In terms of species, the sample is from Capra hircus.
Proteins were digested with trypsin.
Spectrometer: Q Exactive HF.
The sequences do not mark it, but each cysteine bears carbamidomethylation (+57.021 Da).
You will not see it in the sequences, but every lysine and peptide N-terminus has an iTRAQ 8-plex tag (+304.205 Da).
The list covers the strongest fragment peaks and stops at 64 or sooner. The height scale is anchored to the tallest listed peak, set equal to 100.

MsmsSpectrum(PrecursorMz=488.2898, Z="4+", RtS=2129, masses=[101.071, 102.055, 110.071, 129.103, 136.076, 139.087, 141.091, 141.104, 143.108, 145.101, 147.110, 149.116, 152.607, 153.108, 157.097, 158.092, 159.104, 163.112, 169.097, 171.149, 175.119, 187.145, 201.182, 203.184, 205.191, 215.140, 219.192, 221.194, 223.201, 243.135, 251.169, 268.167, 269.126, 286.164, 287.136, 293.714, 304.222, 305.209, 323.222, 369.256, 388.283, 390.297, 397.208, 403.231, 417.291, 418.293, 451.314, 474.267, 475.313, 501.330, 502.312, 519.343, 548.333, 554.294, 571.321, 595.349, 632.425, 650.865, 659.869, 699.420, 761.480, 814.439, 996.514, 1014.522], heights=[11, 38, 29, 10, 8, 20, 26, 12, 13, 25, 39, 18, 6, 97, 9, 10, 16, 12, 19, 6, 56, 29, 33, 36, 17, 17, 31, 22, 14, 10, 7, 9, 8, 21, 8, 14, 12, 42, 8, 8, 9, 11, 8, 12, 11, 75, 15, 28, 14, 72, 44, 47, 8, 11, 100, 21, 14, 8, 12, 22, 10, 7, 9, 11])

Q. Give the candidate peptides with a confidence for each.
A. LTLEADKPAVER
Match confidence: 99%

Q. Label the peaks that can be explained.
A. 102.06 is imm E; 158.09 is y1-NH3; 175.12 is y1; 268.17 is PAV internal; 286.16 is y5²⁺; 287.14 is y2-NH3; 390.30 is a1; 397.21 is PAVE internal; 403.23 is y3; 418.29 is b1; 474.27 is y4; 501.33 is b2-H2O; 502.31 is y6²⁺; 519.34 is b2; 554.29 is y5-NH3; 571.32 is y5; 595.35 is y8²⁺; 632.43 is b3; 650.87 is y9-H2O²⁺; 659.87 is y9²⁺; 761.48 is b4

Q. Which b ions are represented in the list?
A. b1, b2, b3 and b4.

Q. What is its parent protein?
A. U3 small nucleolar RNA-associated protein 18 homolog (UTP18, A0A452E9K0), residues 69 to 80 (other genes whose proteins hold it: 1).

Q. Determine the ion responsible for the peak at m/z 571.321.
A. The signal at m/z 571.321 is annotated y5: the last 5 residues (PAVER), charge 1+.

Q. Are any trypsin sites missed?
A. Count: 0.